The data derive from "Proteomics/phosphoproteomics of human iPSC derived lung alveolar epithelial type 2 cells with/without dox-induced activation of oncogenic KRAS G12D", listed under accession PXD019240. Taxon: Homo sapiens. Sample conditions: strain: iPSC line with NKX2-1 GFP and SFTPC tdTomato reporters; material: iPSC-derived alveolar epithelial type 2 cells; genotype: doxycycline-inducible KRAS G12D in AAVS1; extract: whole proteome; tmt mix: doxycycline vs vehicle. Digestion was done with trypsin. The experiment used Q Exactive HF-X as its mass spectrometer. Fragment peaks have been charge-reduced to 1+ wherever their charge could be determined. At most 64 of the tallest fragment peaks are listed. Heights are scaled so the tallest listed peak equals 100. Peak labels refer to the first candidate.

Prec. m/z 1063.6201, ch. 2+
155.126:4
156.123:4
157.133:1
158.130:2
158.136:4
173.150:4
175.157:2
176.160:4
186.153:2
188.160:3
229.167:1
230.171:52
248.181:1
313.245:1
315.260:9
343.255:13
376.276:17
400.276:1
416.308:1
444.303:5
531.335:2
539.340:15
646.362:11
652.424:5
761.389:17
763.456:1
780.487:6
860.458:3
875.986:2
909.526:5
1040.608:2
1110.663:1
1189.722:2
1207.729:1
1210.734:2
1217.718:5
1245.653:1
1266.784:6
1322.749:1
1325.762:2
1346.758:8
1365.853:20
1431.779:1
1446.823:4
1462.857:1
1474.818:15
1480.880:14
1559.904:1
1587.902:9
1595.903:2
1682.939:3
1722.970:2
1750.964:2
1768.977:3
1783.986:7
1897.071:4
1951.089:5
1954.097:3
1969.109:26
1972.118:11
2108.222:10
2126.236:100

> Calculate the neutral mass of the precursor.
A neutral mass of 2125.226 Da follows from (m/z − 1.00728) × 2.

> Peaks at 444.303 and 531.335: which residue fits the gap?
Taking the difference yields 87.032, in agreement with serine (S), residue mass 87.032.

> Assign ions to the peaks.
376.28,y1
539.34,y2
652.42,y3
780.49,y4
909.53,y5
1266.78,y6
1365.85,y7
1480.88,y8
1595.90,y9
1682.94,y10
1783.99,y11
343.26,b1
444.30,b2
531.34,b3
646.36,b4
761.39,b5
860.46,b6
1217.72,b7
1346.76,b8
1474.82,b9
1587.90,b10
1750.96,b11
875.99,b11++
763.46,y4-NH3
1462.86,y8-H2O
315.26,a1
416.31,a2
1189.72,a7
1446.82,a9
1559.90,a10
1722.97,a11
2126.24,parent
230.17,intact tag

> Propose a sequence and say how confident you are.
[+229.1629]-LTSDDVK[+229.1629]EQIYK[+229.1629] [confident, 99%]

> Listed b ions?
b1, b2, b3, b4, b5, b6, b7, b8, b9, b10 and b11.

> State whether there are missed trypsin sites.
The count is 1, after K7.